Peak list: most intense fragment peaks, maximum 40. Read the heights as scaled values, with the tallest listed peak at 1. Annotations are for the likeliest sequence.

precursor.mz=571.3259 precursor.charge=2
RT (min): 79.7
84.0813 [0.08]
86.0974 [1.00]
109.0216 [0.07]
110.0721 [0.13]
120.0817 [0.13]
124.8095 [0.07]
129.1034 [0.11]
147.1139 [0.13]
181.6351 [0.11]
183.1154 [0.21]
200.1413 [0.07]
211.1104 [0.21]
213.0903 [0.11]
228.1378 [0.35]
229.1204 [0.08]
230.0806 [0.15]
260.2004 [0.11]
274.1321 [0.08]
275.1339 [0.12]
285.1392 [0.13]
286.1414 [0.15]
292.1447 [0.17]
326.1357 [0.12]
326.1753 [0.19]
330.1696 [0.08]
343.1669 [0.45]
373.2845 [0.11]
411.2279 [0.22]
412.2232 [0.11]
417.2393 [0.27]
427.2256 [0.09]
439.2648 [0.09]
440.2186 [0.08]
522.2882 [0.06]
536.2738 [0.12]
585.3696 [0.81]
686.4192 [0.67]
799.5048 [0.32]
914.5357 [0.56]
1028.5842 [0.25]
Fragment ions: 84.08 is imm(K-NH3) | 86.10 is imm(L/I) | 129.10 is y(1)-H2O | 147.11 is y(1) | 200.14 is a(2) | 211.11 is b(2)-NH3 | 213.09 is PD internal | 228.14 is b(2) | 229.12 is DL internal | 230.08 is ND internal | 260.20 is y(2) | 326.14 is b(3)-NH3 | 326.18 is PDL internal | 330.17 is DLT internal | 343.17 is b(3) | 373.28 is y(3) | 427.23 is DLTP internal | 439.26 is PDLL internal | 585.37 is y(5) | 686.42 is y(6) | 799.50 is y(7) | 914.54 is y(8) | 1028.58 is y(9)
Peptide: LNDLTPDLLK
Match confidence: 99%
Modified residues: none | Chemical formula: C51H88N12O17 | Calculated monoisotopic mass: 1140.6390 Da | Intensity explained: 73% | Backbone bonds with an ion: 8 of 9 | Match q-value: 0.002 | Specificity: one end was not made by the enzyme | Order not fixed by the main ion series: P6-D7

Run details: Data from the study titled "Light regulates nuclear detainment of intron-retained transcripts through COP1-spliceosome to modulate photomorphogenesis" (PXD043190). Taxonomy: Arabidopsis thaliana. Sample details: genotype: DCS1 overexpression (YFP tag); treatment: immunoprecipitation bait DCS1 (YFP tag). The proteins were cleaved with trypsin. Spectra from Orbitrap Fusion, fragmentation method HCD.